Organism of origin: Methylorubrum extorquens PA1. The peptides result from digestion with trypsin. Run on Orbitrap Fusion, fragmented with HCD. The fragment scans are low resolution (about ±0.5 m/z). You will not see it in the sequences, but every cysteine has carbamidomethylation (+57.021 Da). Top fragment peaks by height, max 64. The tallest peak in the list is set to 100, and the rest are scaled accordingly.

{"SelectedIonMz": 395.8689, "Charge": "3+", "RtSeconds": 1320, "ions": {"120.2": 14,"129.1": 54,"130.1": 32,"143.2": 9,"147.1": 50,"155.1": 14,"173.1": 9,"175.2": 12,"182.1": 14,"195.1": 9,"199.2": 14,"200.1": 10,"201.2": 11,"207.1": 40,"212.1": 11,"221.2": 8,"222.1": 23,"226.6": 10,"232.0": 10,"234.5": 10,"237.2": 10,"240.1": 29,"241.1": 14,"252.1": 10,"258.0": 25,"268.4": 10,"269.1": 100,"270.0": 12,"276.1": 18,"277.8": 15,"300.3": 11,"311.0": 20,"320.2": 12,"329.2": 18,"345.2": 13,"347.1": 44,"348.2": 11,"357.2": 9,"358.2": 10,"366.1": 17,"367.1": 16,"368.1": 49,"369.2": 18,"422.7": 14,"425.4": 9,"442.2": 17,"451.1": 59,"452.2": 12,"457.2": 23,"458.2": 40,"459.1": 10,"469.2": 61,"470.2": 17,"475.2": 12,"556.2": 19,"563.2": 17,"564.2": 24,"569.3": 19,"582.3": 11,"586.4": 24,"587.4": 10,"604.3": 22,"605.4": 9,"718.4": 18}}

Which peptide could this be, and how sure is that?
MHVTIEQAEK
Estimated confidence: high

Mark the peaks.
mz,ion
129.1,y1-H2O
147.1,y1
269.1,b2
276.1,y2
329.2,y3-H2O
347.1,y3
368.1,b3
451.1,b4-H2O
452.2,b4-H2O iso1
457.2,y4-H2O
458.2,y4-NH3
459.1,y4-NH3 iso1
469.2,b4
470.2,b4 iso1
475.2,y4
582.3,b5
604.3,y5
605.4,y5 iso1

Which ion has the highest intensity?
m/z 269.1 is labelled b2, which refers to the first 2 residues (MH), charge 1+.

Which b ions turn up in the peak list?
b2, b3, b4 and b5.

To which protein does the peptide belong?
Formaldehyde-sensing protein EfgA (efgA, P0DX96), residues 1 to 10.

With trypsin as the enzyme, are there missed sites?
Count: 0.